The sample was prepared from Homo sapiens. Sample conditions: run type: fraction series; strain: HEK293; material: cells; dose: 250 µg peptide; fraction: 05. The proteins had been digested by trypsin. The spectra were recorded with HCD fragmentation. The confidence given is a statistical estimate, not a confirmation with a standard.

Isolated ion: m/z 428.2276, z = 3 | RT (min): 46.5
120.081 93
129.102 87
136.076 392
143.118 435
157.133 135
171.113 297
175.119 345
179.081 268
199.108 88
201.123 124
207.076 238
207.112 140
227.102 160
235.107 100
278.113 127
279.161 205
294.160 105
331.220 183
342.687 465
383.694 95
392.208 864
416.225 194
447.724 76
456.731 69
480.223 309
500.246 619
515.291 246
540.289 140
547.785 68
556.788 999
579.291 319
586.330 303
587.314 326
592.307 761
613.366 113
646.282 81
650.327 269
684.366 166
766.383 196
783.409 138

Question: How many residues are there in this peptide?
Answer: Length: 11 residues.

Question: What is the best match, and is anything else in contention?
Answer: VALSEPQ[+0.9840]PERR
Chance of being right: 99%

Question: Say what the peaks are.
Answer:
143.118	a2
171.113	b2
175.119	y1
199.108	internal EP-CO
201.123	internal LS
227.102	internal EP
279.161	y4²⁺
331.220	y2
383.694	y6-NH3²⁺
392.208	y6²⁺
447.724	y7-H2O²⁺
456.731	y7²⁺
500.246	y8²⁺
540.289	y4-NH3
547.785	y9-H2O²⁺
556.788	y9²⁺
592.307	y10²⁺
766.383	y6-NH3
783.409	y6

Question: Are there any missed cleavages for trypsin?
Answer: 1 (after R10).